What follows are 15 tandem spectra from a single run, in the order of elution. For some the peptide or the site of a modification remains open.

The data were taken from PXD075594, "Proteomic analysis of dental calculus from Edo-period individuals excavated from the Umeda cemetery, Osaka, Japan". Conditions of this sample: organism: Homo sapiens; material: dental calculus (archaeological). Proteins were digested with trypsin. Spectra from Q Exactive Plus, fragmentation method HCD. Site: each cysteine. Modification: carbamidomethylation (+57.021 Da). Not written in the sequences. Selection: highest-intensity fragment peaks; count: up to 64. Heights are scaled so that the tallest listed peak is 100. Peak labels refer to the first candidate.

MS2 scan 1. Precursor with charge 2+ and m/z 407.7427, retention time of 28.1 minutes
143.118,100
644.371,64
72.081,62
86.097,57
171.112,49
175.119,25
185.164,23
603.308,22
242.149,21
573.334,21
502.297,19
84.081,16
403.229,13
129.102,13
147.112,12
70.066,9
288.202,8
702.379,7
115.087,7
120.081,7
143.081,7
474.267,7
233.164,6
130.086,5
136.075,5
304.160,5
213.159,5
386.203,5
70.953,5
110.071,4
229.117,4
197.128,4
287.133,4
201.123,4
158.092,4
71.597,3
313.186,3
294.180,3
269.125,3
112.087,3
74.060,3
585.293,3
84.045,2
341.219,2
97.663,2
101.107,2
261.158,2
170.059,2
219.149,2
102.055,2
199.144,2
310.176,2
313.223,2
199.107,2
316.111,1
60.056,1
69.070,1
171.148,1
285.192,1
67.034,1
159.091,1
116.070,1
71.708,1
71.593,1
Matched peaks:
* 143.118 = a2
* 644.371 = y6
* 72.081 = imm. V
* 171.112 = b2
* 175.119 = y1
* 242.149 = b3
* 573.334 = y5
* 502.297 = y4
* 403.229 = y3
* 115.087 = AA-CO internal
* 143.081 = AA internal
* 304.160 = y2
* 386.203 = y3-NH3
* 229.117 = VE internal
* 287.133 = y2-NH3
* 201.123 = VE-CO internal
* 158.092 = y1-NH3
* 313.186 = b4
* 112.087 = imm. R-NH3
* 84.045 = imm. E-H2O
* 341.219 = VAAV internal
* 102.055 = imm. E
* 199.144 = VV internal
* 171.148 = VV-CO internal
* 285.192 = a4
Best hit: AVAAVVER [0.90]
Chemical formula: C35H63N11O11
Error: -0.0 ppm
Bond coverage: 6 of 7

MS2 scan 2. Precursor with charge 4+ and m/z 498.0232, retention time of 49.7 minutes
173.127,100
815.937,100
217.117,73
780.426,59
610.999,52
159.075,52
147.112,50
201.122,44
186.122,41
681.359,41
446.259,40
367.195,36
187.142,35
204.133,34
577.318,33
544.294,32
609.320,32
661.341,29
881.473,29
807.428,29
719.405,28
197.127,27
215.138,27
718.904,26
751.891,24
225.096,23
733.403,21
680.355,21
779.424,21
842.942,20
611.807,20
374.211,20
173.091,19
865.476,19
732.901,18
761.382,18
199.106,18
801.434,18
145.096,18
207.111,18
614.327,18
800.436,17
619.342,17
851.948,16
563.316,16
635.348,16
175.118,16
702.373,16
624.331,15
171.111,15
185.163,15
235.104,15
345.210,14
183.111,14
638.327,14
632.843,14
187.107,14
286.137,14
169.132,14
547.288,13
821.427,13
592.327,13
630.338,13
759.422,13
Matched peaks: nothing assigned
Best hit: no confident match

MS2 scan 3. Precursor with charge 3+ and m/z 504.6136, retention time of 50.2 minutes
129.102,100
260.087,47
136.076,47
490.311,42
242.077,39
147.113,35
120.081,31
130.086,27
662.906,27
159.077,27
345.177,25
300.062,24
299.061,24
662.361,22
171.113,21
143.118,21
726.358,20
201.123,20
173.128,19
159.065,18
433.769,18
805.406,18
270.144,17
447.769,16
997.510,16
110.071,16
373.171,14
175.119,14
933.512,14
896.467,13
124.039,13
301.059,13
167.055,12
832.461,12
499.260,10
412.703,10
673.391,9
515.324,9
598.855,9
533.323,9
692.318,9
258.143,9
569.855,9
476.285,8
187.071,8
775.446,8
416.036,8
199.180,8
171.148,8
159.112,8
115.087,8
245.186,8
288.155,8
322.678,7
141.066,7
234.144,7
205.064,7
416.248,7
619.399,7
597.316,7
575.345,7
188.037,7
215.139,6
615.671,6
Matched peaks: nothing assigned
Best hit: none found

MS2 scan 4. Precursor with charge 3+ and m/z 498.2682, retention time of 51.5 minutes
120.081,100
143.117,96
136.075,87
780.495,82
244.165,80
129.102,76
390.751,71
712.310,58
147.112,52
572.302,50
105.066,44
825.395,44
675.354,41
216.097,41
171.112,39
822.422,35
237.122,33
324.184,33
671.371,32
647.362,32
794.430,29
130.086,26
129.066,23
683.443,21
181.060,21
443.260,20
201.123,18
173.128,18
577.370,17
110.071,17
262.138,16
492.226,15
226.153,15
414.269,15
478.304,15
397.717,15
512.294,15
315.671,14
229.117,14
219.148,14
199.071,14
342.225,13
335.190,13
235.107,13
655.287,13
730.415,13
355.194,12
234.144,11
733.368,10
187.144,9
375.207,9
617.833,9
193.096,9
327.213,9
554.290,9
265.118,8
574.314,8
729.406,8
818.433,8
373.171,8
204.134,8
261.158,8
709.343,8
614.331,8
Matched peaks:
* 120.081 = imm. F
* 143.117 = a2
* 136.075 = imm. Y
* 244.165 = y2
* 129.102 = y1-H2O
* 147.112 = y1
* 572.302 = y5
* 675.354 = b6
* 171.112 = b2
* 822.422 = b7
* 671.371 = y6
* 647.362 = a6
* 794.430 = a7
* 130.086 = y1-NH3
* 443.260 = y4
* 201.123 = VE-CO internal
* 226.153 = y2-H2O
* 512.294 = b5
* 229.117 = VE internal
* 355.194 = y3-NH3
* 327.213 = b3
* 554.290 = y5-H2O
* 818.433 = y7
Best hit: GLRQGYFVEAQPK [0.99]
Chemical formula: C68H105N19O19
Error: -0.4 ppm
Bond coverage: 9 of 12

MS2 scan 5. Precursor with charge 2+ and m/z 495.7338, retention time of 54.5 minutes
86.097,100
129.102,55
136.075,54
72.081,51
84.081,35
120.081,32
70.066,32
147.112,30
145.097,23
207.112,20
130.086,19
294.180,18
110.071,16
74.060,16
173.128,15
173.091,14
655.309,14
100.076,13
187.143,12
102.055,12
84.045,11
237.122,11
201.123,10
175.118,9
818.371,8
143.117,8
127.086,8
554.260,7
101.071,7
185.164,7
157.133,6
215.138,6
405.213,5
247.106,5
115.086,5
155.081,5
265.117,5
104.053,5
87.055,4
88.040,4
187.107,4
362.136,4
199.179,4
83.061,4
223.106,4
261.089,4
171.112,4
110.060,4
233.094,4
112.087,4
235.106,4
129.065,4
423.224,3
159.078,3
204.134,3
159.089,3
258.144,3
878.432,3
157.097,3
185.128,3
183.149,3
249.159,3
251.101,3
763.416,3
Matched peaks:
* 129.102 = y1-H2O
* 136.075 = imm. Y
* 84.081 = imm. K-NH3
* 120.081 = imm. F
* 147.112 = y1
* 145.097 = a2
* 130.086 = y1-NH3
* 294.180 = y2
* 74.060 = imm. T
* 173.091 = b2
* 655.309 = y5
* 102.055 = imm. E
* 84.045 = imm. E-H2O
* 818.371 = y6
* 554.260 = y4
* 405.213 = y3-H2O
* 155.081 = b2-H2O
* 104.053 = imm. M
* 362.136 = TME internal
* 423.224 = y3
Best hit: ATYTMEFK [0.95]
Chemical formula: C45H67N9O14S
Error: +0.2 ppm
Bond coverage: 6 of 7

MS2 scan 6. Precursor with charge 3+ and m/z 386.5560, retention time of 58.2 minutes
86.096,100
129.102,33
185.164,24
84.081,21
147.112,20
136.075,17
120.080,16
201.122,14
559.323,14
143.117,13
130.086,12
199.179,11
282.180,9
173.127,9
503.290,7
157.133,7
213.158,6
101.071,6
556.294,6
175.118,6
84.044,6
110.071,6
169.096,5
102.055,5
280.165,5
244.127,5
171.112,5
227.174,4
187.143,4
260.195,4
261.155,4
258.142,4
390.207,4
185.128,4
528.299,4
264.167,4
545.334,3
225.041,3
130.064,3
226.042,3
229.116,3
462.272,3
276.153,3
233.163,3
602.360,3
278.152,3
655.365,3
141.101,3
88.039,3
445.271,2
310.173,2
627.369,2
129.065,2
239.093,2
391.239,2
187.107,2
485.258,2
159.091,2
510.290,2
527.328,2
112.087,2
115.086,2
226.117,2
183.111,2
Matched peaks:
* 86.096 = imm. L/I
* 503.290 = y4
* 101.071 = imm. Q
* 556.294 = b5
* 175.118 = y1
* 84.044 = imm. Q-NH3
* 390.207 = y3
* 528.299 = a5
* 602.360 = y5
* 655.365 = b6
* 627.369 = a6
* 485.258 = b4
* 159.091 = imm. W
* 112.087 = imm. R-NH3
Best hit: RAAWAVLQSR [0.65]

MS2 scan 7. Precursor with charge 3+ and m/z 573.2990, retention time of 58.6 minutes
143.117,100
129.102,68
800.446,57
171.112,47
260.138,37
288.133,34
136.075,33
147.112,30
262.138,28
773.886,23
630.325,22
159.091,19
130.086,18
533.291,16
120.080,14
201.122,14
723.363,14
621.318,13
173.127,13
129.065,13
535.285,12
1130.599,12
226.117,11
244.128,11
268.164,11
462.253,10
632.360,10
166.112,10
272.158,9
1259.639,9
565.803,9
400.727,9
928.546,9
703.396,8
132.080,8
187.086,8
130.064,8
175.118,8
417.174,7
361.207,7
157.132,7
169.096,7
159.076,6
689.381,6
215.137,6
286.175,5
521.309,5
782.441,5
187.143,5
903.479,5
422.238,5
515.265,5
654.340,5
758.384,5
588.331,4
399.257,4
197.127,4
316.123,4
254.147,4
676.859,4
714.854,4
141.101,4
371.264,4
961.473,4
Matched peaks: nothing assigned
Best hit: none found

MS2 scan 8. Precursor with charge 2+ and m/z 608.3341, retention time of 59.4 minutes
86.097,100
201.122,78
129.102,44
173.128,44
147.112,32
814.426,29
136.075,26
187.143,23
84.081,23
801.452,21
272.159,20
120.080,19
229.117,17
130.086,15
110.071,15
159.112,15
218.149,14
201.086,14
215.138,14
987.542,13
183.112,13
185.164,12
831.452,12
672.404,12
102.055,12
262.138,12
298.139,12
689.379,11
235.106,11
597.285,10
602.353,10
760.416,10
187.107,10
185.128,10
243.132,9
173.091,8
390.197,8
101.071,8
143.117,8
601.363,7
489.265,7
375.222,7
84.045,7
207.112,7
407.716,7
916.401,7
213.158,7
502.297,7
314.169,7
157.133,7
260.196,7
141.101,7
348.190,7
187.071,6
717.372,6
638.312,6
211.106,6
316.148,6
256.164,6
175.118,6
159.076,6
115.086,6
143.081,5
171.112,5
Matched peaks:
* 86.097 = imm. L/I
* 129.102 = y1-H2O
* 147.112 = y1
* 814.426 = y9-NH3
* 84.081 = imm. K-NH3
* 130.086 = y1-NH3
* 831.452 = y9
* 102.055 = imm. E
* 298.139 = SVE-H2O internal
* 689.379 = y7
* 760.416 = y8
* 84.045 = imm. E-H2O
* 407.716 = y9-NH3^2+
* 314.169 = ALE internal
* 260.196 = y2
* 316.148 = SVE internal
* 256.164 = b3
* 115.086 = a2
* 143.081 = b2
Best hit: AALEAAGGSVELK [0.65]; alternatively AALEAAGGSVEIK [0.25]
Leucine and isoleucine cannot be told apart here.
Looks chimeric with: SLAEPDLVGDAK/2 at m/z 607.82, with b2 201.122, y2 218.149, b3 272.159, y4 390.197, y5 489.265, y7 717.372

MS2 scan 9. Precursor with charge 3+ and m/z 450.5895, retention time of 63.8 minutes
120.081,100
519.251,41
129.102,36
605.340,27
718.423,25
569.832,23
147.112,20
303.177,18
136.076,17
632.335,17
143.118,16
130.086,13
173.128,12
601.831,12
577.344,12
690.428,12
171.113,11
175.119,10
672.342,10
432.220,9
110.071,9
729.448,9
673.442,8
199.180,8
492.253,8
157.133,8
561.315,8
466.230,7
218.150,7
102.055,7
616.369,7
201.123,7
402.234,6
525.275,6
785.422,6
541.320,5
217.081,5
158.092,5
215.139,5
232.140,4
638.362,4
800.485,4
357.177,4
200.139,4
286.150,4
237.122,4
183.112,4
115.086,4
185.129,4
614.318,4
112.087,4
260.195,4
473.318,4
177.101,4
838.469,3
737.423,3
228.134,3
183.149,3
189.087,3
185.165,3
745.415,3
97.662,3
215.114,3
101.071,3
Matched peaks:
* 519.251 = y5
* 605.340 = b5
* 718.423 = b6
* 303.177 = y3
* 136.076 = imm. Y
* 632.335 = y6
* 577.344 = a5
* 690.428 = a6
* 175.119 = y1
* 432.220 = y4
* 492.253 = b4
* 102.055 = imm. E
* 158.092 = y1-NH3
* 232.140 = y2
* 286.150 = y3-NH3
* 614.318 = y6-H2O
* 112.087 = imm. R-NH3
* 745.415 = y7
* 215.114 = y2-NH3
Best hit: YRATILLSEAGR [0.99]
Chemical formula: C59H100N18O18
Error: +0.3 ppm
Bond coverage: 8 of 11

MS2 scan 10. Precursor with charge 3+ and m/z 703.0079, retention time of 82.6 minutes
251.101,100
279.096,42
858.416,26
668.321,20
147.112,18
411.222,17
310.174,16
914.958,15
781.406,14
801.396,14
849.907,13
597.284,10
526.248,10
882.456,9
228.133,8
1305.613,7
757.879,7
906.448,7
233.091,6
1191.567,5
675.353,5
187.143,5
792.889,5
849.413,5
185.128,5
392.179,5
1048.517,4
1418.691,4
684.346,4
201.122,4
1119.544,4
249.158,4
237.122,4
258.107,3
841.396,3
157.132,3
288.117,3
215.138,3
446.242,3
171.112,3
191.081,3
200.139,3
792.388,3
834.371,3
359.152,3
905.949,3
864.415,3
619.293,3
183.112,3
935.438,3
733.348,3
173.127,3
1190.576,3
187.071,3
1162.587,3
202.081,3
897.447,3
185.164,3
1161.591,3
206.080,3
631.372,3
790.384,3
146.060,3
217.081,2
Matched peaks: nothing assigned
Best hit: none found

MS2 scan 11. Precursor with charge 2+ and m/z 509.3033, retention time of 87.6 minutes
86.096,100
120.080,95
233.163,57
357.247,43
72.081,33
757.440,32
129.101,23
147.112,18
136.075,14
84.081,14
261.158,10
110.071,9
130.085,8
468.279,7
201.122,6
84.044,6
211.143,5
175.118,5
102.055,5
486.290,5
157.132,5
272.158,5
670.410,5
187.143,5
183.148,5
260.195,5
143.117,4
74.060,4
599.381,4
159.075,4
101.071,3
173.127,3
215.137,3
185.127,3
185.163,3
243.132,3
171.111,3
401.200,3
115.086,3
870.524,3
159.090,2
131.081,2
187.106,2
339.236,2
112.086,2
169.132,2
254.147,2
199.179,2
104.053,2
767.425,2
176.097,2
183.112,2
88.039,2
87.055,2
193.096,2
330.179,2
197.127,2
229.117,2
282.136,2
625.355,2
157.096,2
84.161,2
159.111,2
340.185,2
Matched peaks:
* 86.096 = imm. L/I
* 120.080 = imm. F
* 233.163 = a2
* 357.247 = y3
* 757.440 = y7
* 129.101 = y1-H2O
* 147.112 = y1
* 84.081 = imm. K-NH3
* 261.158 = b2
* 130.085 = y1-NH3
* 468.279 = y4-H2O
* 201.122 = LS internal
* 84.044 = imm. E-H2O
* 211.143 = PL internal
* 102.055 = imm. E
* 486.290 = y4
* 157.132 = AI-CO internal
* 272.158 = LSA internal
* 670.410 = y6
* 183.148 = PL-CO internal
* 260.195 = y2
* 159.075 = SA internal
* 173.127 = LS-CO internal
* 215.137 = IE-CO internal
* 185.127 = AI internal
* 243.132 = IE internal
* 401.200 = SAIE internal
* 870.524 = y8
* 131.081 = SA-CO internal
* 339.236 = y3-H2O
* 254.147 = LSA-H2O internal
* 183.112 = LS-H2O internal
* 330.179 = b3-H2O
* 340.185 = IEP internal
Best hit: FLSAIEPLK [0.99]
Chemical formula: C49H80N10O13
Error: +1.4 ppm
Bond coverage: 7 of 8

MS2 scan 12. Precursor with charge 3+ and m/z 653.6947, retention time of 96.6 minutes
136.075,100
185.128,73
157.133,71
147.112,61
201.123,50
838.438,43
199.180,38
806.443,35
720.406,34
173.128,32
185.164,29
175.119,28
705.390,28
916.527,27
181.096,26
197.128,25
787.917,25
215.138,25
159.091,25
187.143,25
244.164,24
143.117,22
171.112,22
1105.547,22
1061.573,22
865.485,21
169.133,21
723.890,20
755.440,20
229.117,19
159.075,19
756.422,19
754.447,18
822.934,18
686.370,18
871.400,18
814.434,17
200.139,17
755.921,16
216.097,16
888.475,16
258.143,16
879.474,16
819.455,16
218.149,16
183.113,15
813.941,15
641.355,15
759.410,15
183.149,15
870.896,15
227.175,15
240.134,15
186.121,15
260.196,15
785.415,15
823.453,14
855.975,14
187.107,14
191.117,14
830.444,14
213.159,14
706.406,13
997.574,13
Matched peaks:
* 185.128 = b2
* 157.133 = a2
* 147.112 = y1
* 201.123 = y2-NH3
* 838.438 = y17^2+
* 806.443 = y17-CH4SO^2+
* 787.917 = y16^2+
* 1061.573 = y10
* 723.890 = y14^2+
* 756.422 = y16-CH4SO^2+ iso1
* 200.139 = y2-H2O
* 755.921 = y16-CH4SO^2+
* 216.097 = GAS internal
* 258.143 = VTG internal
* 218.149 = y2
* 759.410 = y15^2+
* 240.134 = VTG-H2O internal
* 785.415 = b9
* 997.574 = y10-CH4SO
Best hit: ALVTGASQGIGM[Oxidation]AIARDLAK [0.90]
Chemical formula: C83H147N25O27S
Error: +0.2 ppm
Bond coverage: 9 of 19

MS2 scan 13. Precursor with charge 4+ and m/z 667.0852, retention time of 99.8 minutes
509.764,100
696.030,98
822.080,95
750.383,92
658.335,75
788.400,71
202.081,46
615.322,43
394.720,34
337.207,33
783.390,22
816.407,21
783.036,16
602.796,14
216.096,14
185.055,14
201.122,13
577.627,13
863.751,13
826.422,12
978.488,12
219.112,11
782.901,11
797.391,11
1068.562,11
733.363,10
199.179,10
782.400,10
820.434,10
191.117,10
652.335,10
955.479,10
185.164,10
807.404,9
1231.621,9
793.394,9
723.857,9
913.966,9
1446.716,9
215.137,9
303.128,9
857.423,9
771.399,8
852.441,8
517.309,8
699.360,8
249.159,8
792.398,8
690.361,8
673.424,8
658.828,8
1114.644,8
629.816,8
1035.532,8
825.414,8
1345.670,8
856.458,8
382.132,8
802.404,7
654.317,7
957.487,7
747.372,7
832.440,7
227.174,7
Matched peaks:
* 509.764 = y9^2+
* 696.030 = y18^3+
* 822.080 = y21^3+
* 750.383 = y19^3+
* 658.335 = y17^3+
* 788.400 = y20^3+
* 202.081 = b2
* 615.322 = y16^3+
* 394.720 = y7^2+
* 337.207 = y6^2+
* 602.796 = y11^2+
* 216.096 = NT internal
* 185.055 = b2-NH3
* 577.627 = y15^3+
* 978.488 = y17-NH3^2+
* 793.394 = y14-NH3^2+
* 723.857 = y13^2+
* 913.966 = y16-NH3^2+
* 1446.716 = y13
* 303.128 = b3
* 857.423 = y15-NH3^2+
* 771.399 = y7-NH3
* 517.309 = y5
Best hit: SNTNYLELQRELADTEDRIAASR [0.98]
Chemical formula: C110H181N35O42
Error: +0.5 ppm
Bond coverage: 13 of 22

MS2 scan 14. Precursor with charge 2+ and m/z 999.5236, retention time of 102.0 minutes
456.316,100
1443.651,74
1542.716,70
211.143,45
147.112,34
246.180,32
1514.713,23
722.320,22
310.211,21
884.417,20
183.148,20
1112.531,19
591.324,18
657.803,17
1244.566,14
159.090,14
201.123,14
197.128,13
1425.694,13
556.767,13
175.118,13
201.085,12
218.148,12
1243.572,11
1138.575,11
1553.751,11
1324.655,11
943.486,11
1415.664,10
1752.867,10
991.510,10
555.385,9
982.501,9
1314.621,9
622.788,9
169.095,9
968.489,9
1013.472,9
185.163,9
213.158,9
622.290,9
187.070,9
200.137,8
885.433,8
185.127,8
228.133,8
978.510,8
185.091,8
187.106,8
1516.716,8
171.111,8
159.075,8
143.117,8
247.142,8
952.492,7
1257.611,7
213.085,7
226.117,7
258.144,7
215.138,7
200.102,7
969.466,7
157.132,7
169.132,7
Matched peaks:
* 456.316 = y4
* 1443.651 = b14
* 1542.716 = b15
* 211.143 = PL internal
* 147.112 = y1
* 246.180 = y2
* 1514.713 = a15
* 722.320 = b14^2+
* 310.211 = VPL internal
* 884.417 = b9
* 183.148 = PL-CO internal
* 1112.531 = b11
* 657.803 = b13^2+
* 1244.566 = b12 iso1
* 197.128 = VP internal
* 556.767 = b11^2+
* 201.085 = AE internal
* 1243.572 = b12
* 1752.867 = b17
* 555.385 = y5
* 1314.621 = b13
* 622.788 = b12^2+ iso1
* 1013.472 = b10
* 185.163 = LV-CO internal
* 213.158 = LV internal
* 622.290 = b12^2+
* 200.102 = b2
* 169.132 = VP-CO internal
Best hit: AQGAGDRIDEVMAEVPLVK [0.95]
Chemical formula: C85H144N24O29S
Error: +3.7 ppm
Bond coverage: 10 of 18

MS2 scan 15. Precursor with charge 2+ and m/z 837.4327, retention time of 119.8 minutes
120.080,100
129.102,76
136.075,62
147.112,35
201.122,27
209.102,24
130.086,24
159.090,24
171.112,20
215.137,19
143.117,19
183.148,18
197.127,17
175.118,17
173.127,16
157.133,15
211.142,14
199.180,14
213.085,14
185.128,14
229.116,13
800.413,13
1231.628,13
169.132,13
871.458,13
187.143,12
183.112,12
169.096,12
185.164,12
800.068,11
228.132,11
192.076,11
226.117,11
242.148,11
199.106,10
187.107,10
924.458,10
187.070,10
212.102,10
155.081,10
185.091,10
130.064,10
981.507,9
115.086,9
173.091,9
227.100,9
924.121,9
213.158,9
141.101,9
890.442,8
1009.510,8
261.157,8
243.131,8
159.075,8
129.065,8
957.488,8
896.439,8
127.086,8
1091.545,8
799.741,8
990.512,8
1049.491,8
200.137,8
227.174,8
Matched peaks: nothing assigned
Best hit: no peptide assigned